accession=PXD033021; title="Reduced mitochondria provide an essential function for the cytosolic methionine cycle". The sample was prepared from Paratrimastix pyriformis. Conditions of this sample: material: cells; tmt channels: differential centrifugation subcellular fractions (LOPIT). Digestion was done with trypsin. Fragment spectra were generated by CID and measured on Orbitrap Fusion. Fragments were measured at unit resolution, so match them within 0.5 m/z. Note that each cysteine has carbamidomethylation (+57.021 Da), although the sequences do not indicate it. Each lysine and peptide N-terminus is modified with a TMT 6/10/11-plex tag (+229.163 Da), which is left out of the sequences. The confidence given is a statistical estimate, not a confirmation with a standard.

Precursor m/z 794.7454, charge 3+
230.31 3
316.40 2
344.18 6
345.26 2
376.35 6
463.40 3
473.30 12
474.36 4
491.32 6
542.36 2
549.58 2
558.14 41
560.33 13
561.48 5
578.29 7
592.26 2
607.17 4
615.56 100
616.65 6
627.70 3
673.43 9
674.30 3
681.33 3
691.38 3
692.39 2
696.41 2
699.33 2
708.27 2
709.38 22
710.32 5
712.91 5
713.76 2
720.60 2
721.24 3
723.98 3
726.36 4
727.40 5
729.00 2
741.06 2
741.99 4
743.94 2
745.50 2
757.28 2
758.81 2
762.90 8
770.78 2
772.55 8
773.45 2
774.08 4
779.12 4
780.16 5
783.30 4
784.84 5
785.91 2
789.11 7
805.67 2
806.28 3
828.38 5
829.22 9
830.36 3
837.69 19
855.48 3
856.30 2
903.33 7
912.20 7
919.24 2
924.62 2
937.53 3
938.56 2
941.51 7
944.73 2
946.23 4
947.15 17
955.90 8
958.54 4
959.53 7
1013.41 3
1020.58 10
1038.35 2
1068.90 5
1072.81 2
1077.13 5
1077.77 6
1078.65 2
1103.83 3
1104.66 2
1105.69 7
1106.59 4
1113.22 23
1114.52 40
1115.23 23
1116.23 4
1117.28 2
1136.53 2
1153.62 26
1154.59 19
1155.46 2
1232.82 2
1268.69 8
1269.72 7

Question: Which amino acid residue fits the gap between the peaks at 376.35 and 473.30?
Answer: The gap equals 96.95 and corresponds to proline (P), which has a residue mass of 97.05.

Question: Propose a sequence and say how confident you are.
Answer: NFSMPMTDDRGEVISPK
How sure: 99%

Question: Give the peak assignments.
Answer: b1 at 344.18; y1 at 376.35; y2 at 473.30; b2 at 491.32; y3-H2O at 542.36; y8²⁺ at 558.14; y3 at 560.33; y3 M+1 at 561.48; b3 at 578.29; y9²⁺ at 615.56; y4 at 673.43; y4 M+1 at 674.30; b4-H2O at 691.38; b4-H2O M+1 at 692.39; b4 at 709.38; b4 M+1 at 710.32; b10²⁺ at 712.91; y5 at 772.55; y5 M+1 at 773.45; y13²⁺ at 837.69; b13²⁺ at 855.48; y7-NH3 at 941.51; b15²⁺ at 955.90; y7 at 958.54; y8 at 1114.52; b8 at 1153.62; b8 M+1 at 1154.59; b9 at 1268.69; b9 M+1 at 1269.72

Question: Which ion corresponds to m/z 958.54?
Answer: The peak at m/z 958.54 is assigned to y7, which represents the last 7 residues (GEVISPK), charge 1+.